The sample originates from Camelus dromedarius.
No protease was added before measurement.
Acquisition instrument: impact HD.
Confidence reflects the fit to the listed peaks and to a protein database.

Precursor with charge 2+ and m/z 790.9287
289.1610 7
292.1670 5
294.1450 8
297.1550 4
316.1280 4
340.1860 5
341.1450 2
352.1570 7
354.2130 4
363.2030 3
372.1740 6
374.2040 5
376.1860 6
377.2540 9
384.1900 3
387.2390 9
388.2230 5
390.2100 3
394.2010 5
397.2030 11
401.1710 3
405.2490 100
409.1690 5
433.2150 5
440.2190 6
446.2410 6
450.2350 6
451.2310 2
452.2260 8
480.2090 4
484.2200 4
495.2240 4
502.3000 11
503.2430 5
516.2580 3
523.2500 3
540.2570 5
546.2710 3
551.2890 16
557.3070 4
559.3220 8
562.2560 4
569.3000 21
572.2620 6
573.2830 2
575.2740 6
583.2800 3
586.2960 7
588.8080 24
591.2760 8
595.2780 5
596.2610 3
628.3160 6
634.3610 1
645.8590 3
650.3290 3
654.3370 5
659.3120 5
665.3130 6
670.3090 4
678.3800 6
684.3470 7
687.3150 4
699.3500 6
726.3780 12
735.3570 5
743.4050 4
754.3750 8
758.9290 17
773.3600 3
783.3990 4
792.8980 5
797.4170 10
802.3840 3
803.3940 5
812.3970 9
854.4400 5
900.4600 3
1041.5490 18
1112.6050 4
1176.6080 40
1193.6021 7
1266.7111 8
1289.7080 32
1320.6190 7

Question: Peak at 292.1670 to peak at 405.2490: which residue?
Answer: The gap is 113.0820, which matches leucine or isoleucine (L/I), residue mass 113.0841.

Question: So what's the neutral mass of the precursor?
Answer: 1579.843 Da [(m/z − 1.00728) × 2].

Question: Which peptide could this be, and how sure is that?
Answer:
  KYLPGPLQDM(ox)FKK - confident

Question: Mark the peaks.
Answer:
684.3470,y(5)+
812.3970,y(6)+
1176.6080,y(10)+
588.8080,y(10)++
1289.7080,y(11)+
292.1670,b(2)+
405.2490,b(3)+
502.3000,b(4)+
559.3220,b(5)+
1112.6050,y(10)-CH4SO+
387.2390,b(3)-H2O+
388.2230,b(3)-NH3+
377.2540,a(3)+
758.9290,p-CH4SO++

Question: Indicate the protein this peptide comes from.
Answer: Complexin-1 (Cadr_000002409, A0A5N4EI57), residues 124 to 136 (shared; other genes: 1).